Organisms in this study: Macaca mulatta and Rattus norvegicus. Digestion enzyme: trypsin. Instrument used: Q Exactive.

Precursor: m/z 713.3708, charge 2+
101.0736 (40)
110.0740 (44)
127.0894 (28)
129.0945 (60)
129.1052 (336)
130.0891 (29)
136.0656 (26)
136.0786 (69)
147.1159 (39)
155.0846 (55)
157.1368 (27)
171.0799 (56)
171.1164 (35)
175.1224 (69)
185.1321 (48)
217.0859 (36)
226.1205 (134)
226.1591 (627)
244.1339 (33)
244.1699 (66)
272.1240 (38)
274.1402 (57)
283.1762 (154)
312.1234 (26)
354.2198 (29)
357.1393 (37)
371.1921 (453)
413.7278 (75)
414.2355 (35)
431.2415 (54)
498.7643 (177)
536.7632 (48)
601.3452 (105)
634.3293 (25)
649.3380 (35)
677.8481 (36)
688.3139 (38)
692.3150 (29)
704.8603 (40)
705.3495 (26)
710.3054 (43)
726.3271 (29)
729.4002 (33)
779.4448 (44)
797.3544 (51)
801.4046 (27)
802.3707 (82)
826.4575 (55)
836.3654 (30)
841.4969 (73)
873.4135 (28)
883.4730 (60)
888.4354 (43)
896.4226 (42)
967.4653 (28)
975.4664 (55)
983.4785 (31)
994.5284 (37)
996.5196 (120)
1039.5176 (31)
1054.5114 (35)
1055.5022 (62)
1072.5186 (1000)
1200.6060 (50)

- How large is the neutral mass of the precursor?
  1424.727 Da, calculated as (m/z − 1.00728) × 2.

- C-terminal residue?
  Residue: arginine (R).

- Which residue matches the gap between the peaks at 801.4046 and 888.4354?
  Observed 87.0308, residue mass 87.0320, matched to serine (S).

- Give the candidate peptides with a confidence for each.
  AGPKPSSLSMAHSR
Confidence in the match: 90%
Alternatives: n/a

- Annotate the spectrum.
  226.1205 (b3) | 272.1240 (internal PSS) | 283.1762 (internal GPK) | 536.7632 (y10 2+) | 649.3380 (y12 2+) | 677.8481 (y13 2+) | 688.3139 (y6) | 704.8603 (p-NH3 2+) | 801.4046 (y7) | 888.4354 (y8) | 975.4664 (y9) | 1054.5114 (y10-H2O) | 1055.5022 (y10-NH3) | 1072.5186 (y10) | 1200.6060 (y11)

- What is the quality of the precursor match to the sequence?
  Referenced to the computed m/z of 713.3670, the error is +5.3 ppm.

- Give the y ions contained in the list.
  y6, y7, y8, y9, y10, y11, y12 and y13.